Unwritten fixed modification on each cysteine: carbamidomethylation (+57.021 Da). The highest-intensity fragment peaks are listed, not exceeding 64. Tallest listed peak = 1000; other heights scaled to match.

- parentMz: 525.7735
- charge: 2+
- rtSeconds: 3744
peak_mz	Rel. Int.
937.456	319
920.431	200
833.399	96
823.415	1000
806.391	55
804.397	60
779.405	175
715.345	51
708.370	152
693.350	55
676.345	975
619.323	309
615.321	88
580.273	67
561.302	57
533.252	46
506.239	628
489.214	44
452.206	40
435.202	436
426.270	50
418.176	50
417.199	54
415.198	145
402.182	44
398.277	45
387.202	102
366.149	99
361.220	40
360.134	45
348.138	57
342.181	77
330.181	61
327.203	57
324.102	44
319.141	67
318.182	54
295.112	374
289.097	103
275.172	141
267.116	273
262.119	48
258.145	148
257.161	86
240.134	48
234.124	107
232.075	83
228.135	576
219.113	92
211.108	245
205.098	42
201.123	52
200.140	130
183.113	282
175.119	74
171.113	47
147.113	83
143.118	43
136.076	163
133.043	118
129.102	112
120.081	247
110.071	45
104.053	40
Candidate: LNFGLACQK
Posterior probability: 0.99
Modifications: only the fixed ones
Monoisotopic mass: 1049.5328 Da
Precursor mass error: -0.3 ppm
Share of listed intensity explained: 69%
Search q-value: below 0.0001
Protein match: DhaK domain-containing protein (g.24689, A0A1B6G9A8)
Residues: 166-174
Order taken from the database: none
Interpreted peaks:
120.081: imm(F)
129.102: y1-H2O
133.043: imm(C(cam))
143.118: internal GL-CO
147.113: y1
171.113: internal GL
200.140: a2
205.098: internal FG
211.108: b2-NH3
228.135: b2
232.075: internal AC
234.124: internal NF-CO
257.161: y2-H2O
258.145: y2-NH3
262.119: internal NF
275.172: y2
289.097: internal CQ
318.182: internal FGL
319.141: internal NFG
360.134: internal ACQ
402.182: internal GLAC
415.198: b4-NH3
418.176: y3-NH3
435.202: y3
489.214: y4-NH3
506.239: y4
619.323: y5
676.345: y6
806.391: y7-NH3
823.415: y7
920.431: y8-NH3
937.456: y8

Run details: Sample conditions: organism: Cuerna striata; material: spermatostyles (pooled from several males); extract: SDS-PAGE gel slice, in-gel tryptic digest; fraction: gel slice 3. Digestion protease: trypsin. Mass spectrometer: Orbitrap Fusion Lumos.